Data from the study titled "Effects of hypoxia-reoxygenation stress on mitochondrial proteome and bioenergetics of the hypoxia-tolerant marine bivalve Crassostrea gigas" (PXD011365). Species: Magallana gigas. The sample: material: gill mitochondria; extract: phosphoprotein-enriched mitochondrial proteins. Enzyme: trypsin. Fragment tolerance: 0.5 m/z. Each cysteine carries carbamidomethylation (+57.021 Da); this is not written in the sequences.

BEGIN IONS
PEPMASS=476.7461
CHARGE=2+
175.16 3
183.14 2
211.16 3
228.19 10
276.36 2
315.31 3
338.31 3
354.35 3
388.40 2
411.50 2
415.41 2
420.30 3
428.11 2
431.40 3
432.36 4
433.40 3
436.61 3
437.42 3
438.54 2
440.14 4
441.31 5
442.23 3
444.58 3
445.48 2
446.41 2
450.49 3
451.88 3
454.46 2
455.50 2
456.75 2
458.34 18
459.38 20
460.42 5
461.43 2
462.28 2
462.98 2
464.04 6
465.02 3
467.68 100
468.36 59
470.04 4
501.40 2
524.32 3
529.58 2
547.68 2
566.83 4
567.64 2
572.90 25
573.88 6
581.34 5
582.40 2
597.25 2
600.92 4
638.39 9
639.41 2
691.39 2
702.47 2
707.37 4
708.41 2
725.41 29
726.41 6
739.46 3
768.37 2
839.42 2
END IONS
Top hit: LNSGGSVYR
Confidence in the match: 0.99
Elemental formula: C40H65N13O14 | Calculated mass: 951.4774 Da | Cleavages seen: 8 of 8 | Order not fixed by the main ion series: none
Ion assignments:
- y1, 175.16
- b2-NH3, 211.16
- b2, 228.19
- b3, 315.31
- y2, 338.31
- y3, 437.42
- precursor-H2O^2, 467.68
- y4, 524.32
- y5, 581.34
- y5 M+1, 582.40
- b7-H2O, 597.25
- y6, 638.39
- y6 M+1, 639.41
- y7-H2O, 707.37
- y7, 725.41
- y7 M+1, 726.41
- y8, 839.42